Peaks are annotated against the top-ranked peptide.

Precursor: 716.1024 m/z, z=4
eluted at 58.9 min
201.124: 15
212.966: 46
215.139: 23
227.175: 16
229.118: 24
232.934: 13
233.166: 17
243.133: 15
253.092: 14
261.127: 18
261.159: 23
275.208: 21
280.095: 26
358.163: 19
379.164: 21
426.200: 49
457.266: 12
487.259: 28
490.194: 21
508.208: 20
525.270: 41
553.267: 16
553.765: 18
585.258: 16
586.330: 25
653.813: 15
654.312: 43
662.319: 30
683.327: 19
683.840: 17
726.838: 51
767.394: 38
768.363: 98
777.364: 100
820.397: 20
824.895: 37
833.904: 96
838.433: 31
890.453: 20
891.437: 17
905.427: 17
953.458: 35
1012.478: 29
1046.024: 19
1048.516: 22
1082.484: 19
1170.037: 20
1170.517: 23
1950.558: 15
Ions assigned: y2 +KK at 275.208, y3 +C[+47.9847] at 426.200, y4 +V at 525.270, y5 +E at 654.312, y6 +I at 767.394, y7 +A at 838.433, y8 +D at 953.458, b12 2+ at 662.319, b13 2+ +E at 726.838, b14 2+ +T at 777.364, b15 2+ +L at 833.904, b16 2+ +L at 890.453, b18 2+ +ED at 1012.478, b14-H2O 2+ at 768.363, b15-H2O 2+ at 824.895, int(EV-CO) at 201.124, int(TL) at 215.139, int(LL) at 227.175, int(EV) at 229.118, int(LE) at 243.133, int(C[+47.9847]K) at 280.095, int(LED) at 358.163, int(VC[+47.9847]K) at 379.164, int(ETLL) at 457.266, int(EVC[+47.9847]K) at 508.208
Peptide call: KPFPINHGETSDETLLEDAIEVC[+47.9847]KK
Match probability: 0.65
Could also be: other (0.35)

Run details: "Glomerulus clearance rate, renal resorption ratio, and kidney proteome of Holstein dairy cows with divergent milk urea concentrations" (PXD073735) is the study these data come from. This sample is of Bos taurus origin. Experimental condition: strain: German Holstein; material: kidney cortex and medulla; medium: total mixed ration, 15% crude protein. The peptides come from proteins digested with trypsin. The mass spectrometer used for acquisition was Q Exactive HF.